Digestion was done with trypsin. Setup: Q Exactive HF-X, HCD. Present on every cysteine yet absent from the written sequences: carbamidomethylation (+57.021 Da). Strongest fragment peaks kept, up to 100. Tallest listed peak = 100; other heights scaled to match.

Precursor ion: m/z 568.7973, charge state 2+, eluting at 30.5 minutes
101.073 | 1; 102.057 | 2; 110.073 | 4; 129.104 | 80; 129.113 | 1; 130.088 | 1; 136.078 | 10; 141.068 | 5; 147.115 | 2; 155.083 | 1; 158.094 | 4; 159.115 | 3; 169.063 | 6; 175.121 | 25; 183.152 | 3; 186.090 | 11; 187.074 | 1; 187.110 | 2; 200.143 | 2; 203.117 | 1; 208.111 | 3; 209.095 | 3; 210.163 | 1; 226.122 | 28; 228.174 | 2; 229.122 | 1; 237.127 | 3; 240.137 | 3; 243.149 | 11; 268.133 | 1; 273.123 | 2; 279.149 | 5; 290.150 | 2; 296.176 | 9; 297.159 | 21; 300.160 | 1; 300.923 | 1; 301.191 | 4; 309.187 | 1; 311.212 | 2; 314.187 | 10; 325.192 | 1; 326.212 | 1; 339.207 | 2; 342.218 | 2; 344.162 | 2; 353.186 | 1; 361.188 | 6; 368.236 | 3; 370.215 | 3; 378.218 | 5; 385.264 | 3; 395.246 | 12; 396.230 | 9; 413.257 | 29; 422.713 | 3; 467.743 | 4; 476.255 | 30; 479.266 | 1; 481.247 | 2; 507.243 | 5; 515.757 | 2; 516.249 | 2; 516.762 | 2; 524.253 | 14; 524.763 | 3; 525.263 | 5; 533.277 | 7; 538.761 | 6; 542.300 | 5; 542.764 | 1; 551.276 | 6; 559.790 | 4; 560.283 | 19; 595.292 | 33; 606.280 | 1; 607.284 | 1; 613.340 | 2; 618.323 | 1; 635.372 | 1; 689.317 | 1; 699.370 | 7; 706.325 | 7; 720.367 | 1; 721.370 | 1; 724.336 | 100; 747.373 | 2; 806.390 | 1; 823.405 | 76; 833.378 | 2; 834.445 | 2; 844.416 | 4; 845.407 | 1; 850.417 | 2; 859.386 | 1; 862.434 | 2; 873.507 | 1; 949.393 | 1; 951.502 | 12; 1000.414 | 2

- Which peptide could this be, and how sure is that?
  ANKVEAYADR
Confidence: 99%

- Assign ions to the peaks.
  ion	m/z
E immonium	102.057
Y immonium	136.078
a2	158.094
b2-NH3	169.063
y1	175.121
b2	186.090
int AD	187.074
int KV	228.174
int VE	229.122
int NK	243.149
y2-NH3	273.123
y2	290.150
b3-H2O	296.176
b3-NH3	297.159
int VEA	300.160
b3	314.187
int NKV	342.218
y3-NH3	344.162
y3	361.188
a4	385.264
b4-H2O	395.246
b4-NH3	396.230
b4	413.257
y8-NH3 2+	467.743
y8 2+	476.255
y4	524.253
y9-NH3 2+	524.763
y9 2+	533.277
b5	542.300
p-H2O 2+	559.790
p-NH3 2+	560.283
y5	595.292
b6	613.340
y6-H2O	706.325
y6	724.336
y7	823.405
y8	951.502